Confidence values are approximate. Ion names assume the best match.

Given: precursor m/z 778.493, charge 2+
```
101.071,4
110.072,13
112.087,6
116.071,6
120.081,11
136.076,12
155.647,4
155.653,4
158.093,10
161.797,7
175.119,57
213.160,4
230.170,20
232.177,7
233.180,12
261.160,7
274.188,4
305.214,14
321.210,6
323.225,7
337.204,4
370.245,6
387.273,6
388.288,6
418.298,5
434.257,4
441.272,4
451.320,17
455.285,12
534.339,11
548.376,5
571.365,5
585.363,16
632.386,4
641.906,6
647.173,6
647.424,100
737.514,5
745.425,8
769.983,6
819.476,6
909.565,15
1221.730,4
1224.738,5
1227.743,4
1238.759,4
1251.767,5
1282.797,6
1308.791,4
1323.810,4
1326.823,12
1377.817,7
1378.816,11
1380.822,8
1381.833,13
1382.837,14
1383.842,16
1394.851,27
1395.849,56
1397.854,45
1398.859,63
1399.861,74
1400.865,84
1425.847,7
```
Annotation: 175.119 (y1), 274.188 (y2), 387.273 (y3), 534.339 (y4), 647.424 (y5), 819.476 (y7), 737.514 (b1), 909.565 (b3), 585.363 (b5++), 1282.797 (b6), 641.906 (b6++), 158.093 (y1-NH3), 370.245 (y3-NH3), 745.425 (y6-NH3), 769.983 (precursor-NH3++), 112.087 (imm(R-NH3)), 120.081 (imm(F)), 305.214 (tag ion)
Peptide call: [TMTpro]-K[TMTpro]GDIFLVR 99%
Modifications: a TMTpro tag on the N-terminus and a TMTpro tag on K1 | Chemical formula: C60[13C]14H124N14[15N]4O17 | Monoisotopic mass: 1554.9743 Da | Backbone bonds with an ion: 6 of 7 | Taxon: Homo sapiens | Observed mass: 1554.971 Da | Stretches of unproven order: G2-D3

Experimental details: Species sampled: Homo sapiens. Digested with trypsin. Peptides were fragmented with HCD and the spectra were recorded on Q Exactive.